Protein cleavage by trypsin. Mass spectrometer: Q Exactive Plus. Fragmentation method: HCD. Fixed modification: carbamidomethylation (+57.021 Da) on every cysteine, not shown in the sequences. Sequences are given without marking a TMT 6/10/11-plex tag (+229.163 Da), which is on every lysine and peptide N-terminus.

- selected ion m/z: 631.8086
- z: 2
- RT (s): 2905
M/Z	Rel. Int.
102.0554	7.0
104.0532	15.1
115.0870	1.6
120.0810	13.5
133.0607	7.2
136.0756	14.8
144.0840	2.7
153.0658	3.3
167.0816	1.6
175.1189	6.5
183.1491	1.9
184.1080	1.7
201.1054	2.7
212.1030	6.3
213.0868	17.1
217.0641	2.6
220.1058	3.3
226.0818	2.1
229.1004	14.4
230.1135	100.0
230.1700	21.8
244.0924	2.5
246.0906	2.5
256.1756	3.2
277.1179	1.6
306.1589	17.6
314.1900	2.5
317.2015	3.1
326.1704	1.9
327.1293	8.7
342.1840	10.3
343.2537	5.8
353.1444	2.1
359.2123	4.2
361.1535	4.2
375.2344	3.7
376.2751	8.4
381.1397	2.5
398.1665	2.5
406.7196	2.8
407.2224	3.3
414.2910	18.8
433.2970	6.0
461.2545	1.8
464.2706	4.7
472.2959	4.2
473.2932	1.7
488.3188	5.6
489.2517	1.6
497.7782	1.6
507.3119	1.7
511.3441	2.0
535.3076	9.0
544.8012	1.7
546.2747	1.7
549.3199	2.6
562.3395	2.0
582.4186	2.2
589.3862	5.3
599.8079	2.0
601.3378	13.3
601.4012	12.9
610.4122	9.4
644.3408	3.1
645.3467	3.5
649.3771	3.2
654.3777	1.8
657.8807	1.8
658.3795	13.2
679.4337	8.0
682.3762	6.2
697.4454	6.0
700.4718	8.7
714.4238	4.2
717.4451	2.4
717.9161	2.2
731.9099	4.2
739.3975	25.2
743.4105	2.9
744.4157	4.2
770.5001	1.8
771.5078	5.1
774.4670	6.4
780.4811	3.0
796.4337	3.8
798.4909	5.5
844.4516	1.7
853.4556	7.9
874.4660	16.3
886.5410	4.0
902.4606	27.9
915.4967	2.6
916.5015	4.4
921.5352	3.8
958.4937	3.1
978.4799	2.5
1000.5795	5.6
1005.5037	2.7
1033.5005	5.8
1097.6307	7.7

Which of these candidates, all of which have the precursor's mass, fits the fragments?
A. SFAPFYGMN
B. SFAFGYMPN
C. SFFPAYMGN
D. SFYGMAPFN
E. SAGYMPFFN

SFAFGYMPN, choice B.

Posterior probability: 0.99
Peaks accounted for: 230.1135 y2, 902.4606 b6, 739.3975 b5, 230.1700 whole tag, 213.0868 y2-NH3, 874.4660 a6, 104.0532 imm. M, 136.0756 imm. Y, 120.0810 imm. F, 535.3076 b3, 133.0607 y1, 212.1030 y2-H2O, 682.3762 b4, 1033.5005 b7, 464.2706 b2, 361.1535 y3, 317.2015 b1, 1005.5037 a7, 654.3777 a4, 507.3119 a3